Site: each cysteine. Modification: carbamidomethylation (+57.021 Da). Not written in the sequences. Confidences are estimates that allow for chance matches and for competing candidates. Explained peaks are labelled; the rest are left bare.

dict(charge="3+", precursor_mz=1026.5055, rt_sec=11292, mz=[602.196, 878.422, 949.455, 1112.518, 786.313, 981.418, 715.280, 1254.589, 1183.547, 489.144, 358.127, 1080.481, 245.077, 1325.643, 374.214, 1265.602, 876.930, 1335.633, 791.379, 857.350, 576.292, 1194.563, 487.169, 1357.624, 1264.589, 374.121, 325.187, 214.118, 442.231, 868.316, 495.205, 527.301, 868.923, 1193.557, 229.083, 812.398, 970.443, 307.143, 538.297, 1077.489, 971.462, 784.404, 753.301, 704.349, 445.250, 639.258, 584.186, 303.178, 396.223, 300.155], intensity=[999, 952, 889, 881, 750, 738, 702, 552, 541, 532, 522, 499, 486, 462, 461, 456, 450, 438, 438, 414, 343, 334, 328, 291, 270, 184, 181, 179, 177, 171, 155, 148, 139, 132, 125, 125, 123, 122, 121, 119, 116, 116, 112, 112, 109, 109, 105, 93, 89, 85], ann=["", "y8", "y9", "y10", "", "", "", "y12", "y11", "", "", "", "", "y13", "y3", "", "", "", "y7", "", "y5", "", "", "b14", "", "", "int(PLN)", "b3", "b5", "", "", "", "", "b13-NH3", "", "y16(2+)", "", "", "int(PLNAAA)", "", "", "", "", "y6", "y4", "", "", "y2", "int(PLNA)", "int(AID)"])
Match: AAAIDINNTGPGDFPLNAAAAYASSQMAAQR [fairly confident]
Modifications: none | Elemental formula: C131H205N39O45S | Matched intensity: 42% | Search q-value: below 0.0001 | From protein: Uncharacterized protein (THAPSDRAFT_24512, B8CAG8) | Residues the ladder does not order: I4-D5, I6-F14, L16-A18, Q30-R31

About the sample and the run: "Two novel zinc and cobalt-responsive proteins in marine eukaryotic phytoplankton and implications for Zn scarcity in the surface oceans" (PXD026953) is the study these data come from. The sample: organism: Thalassiosira pseudonana; strain: CCMP1335; material: whole cells; treatment: zinc added (no cobalt); time: log phase; medium: EDTA-buffered trace metal seawater medium. Enzymatic digestion was performed using trypsin. What were the spectra measured on? Q Exactive.